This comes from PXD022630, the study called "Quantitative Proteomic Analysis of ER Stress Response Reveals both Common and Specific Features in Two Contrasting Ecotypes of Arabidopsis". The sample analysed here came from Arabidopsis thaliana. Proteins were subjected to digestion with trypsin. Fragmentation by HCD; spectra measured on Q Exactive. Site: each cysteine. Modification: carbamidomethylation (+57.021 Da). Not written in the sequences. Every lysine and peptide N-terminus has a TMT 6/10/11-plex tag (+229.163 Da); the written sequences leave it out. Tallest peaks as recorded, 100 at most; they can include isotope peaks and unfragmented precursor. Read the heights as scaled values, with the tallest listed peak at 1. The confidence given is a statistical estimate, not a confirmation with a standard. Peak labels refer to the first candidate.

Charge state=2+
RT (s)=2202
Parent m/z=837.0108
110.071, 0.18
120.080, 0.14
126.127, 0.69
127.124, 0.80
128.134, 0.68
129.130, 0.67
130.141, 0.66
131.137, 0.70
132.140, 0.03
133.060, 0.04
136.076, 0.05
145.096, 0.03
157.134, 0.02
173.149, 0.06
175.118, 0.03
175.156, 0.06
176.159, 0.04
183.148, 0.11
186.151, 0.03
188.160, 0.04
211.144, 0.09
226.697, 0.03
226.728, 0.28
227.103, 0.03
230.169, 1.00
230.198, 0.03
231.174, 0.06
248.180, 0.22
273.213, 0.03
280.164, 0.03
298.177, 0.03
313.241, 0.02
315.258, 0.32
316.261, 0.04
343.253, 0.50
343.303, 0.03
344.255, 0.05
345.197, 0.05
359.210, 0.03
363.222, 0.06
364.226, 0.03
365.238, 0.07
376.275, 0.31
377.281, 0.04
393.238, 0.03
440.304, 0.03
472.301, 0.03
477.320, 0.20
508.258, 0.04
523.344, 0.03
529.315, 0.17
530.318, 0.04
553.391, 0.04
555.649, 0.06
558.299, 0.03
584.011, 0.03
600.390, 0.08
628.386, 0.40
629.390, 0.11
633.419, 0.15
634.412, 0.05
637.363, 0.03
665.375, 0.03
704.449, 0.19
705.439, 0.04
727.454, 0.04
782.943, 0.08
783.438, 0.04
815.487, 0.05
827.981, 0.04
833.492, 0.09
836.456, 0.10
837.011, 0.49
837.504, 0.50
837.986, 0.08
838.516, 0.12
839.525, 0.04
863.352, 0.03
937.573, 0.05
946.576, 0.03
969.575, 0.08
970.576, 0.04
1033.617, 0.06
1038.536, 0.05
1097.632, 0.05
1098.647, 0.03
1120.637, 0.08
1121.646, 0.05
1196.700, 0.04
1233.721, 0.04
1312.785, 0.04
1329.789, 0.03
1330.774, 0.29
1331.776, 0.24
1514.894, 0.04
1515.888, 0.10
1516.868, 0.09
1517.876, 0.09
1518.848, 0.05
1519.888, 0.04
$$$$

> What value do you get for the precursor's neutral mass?
1672.007 Da, from (m/z − 1.00728) × 2.

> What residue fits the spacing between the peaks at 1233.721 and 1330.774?
Peak-to-peak difference 97.053; matches proline (P), residue mass 97.053.

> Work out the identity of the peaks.
reporter ion at 126.127 | reporter ion at 127.124 | reporter ion at 128.134 | reporter ion at 129.130 | reporter ion at 130.141 | reporter ion at 131.137 | reporter ion 13C at 132.140 | tag ion at 230.169 | tag ion 13C at 231.174 | internal PLS-H2O at 280.164 | internal PLS at 298.177 | a1 at 315.258 | a1 13C at 316.261 | b1 at 343.253 | b1 13C at 344.255 | y1 at 376.275 | y1 13C at 377.281 | b2 at 440.304 | y2 at 477.320 | b3 at 553.391 | y4 at 633.419 | y4 13C at 634.412 | y5 at 704.449 | b5 at 727.454 | y6-H2O at 815.487 | y6 at 833.492 | precursor++ at 837.011 | precursor++ 13C at 837.504 | y7 at 946.576 | b7 at 969.575 | b7 13C at 970.576 | y8 at 1033.617 | b9 at 1097.632 | b9 13C at 1098.647 | y9 at 1120.637 | y9 13C at 1121.646 | b10 at 1196.700 | y10 at 1233.721 | y11 at 1330.774 | y11 13C at 1331.776

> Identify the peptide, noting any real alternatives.
LPLSSLEAGVTK, 99%